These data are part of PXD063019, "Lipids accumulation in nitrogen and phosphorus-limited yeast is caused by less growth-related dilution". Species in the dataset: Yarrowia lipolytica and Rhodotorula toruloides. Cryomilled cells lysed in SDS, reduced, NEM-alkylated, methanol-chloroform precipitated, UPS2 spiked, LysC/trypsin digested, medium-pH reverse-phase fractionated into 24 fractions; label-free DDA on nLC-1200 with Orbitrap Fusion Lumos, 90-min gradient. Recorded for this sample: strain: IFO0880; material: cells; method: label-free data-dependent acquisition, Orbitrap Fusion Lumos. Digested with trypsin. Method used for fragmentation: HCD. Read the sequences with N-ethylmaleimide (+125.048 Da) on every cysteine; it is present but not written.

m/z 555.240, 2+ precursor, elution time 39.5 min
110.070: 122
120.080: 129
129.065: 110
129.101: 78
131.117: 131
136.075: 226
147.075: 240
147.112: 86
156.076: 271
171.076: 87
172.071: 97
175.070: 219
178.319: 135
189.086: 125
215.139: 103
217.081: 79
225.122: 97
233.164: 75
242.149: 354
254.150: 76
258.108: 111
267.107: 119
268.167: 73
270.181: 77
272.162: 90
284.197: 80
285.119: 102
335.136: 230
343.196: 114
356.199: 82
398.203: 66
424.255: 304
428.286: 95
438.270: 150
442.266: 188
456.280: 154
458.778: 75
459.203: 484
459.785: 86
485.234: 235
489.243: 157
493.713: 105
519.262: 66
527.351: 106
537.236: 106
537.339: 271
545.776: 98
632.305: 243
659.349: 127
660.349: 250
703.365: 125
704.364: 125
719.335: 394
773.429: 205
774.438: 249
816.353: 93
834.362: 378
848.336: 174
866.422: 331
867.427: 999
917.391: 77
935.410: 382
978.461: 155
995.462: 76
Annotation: 459.203 is y8-H2O^2, 719.335 is y6, 935.410 is y8, 834.362 is y7, 156.076 is y1, 632.305 is y5, 147.075 is a2, 485.234 is y4, 175.070 is b2, 120.080 is F immonium, 110.070 is H immonium, 267.107 is y2-H2O, 258.108 is b3-H2O, 285.119 is y2, 816.353 is y7-H2O, 917.391 is y8-H2O, 398.203 is y3
Putative peptide: SSTDSFSLEH
Reliability: very strong, 99%
Modifications: none
Molecular formula: C46H68N12O20
Matched intensity: 33%
Backbone bonds with an ion: 8 of 9
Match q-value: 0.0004